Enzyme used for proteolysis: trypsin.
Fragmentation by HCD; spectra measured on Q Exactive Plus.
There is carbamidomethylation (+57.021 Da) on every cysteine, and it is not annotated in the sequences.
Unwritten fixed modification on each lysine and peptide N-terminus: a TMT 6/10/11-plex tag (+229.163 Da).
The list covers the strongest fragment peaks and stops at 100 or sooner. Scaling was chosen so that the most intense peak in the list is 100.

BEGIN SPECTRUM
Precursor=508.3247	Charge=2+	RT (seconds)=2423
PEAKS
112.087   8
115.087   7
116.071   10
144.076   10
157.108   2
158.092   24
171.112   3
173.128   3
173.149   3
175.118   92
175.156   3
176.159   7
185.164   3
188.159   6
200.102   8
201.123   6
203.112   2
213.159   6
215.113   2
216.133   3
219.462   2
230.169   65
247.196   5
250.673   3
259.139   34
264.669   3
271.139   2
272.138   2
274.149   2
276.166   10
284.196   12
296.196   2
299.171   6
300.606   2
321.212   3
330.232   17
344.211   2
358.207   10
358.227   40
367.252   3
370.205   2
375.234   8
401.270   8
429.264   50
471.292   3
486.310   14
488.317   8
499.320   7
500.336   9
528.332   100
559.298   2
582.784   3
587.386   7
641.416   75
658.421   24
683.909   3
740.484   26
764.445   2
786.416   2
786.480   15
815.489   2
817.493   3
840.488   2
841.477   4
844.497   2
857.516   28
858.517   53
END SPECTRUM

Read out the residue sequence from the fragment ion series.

Since the precursor at m/z 508.3247 has charge 2+, its neutral mass is 1014.635 Da.

y series, reading in from the C-terminus, initial value water plus a proton (19.018):
y1 175.118: +156.100 = R
y2 276.166: +101.048 = T
y3 375.234: +99.068 = V
y4 488.317: +113.083 = L/I
y5 587.386: +99.069 = V
y6 658.421: +71.035 = A
Final y -> MH+: 357.22 = Q with the terminal +229.16

b series read N-terminus first; origin at a proton (1.007):
b1 358.227: +357.220 = Q with the terminal +229.16
b2 429.264: +71.037 = A
b3 528.332: +99.068 = V
b4 641.416: +113.084 = L/I
b5 740.484: +99.068 = V
Remaining mass between the last b ion and MH+ - H2O: 257.15 = perhaps R + T (order unknown)

Match = QAVIVTR, mass (calc.) = 1014.639 Da. The steps do not tell L from I, so the letters chosen there are not shown by the ladders.

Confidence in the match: 0.99
Identified fragments: 112.087 Imm-R-NH3, 157.108 y1-H2O, 158.092 y1-NH3, 171.112 int AV, 173.128 int VT-CO, 175.118 y1, 185.164 int VI-CO, 201.123 int VT, 213.159 int VI, 230.169 cleaved tag, 259.139 y2-NH3, 276.166 y2, 284.196 int AVI, 330.232 a1, 358.207 y3-NH3, 358.227 b1, 375.234 y3, 401.270 a2, 429.264 b2, 471.292 y4-NH3, 488.317 y4, 499.320 p-H2O²⁺, 500.336 a3, 528.332 b3, 587.386 y5, 641.416 b4, 658.421 y6, 740.484 b5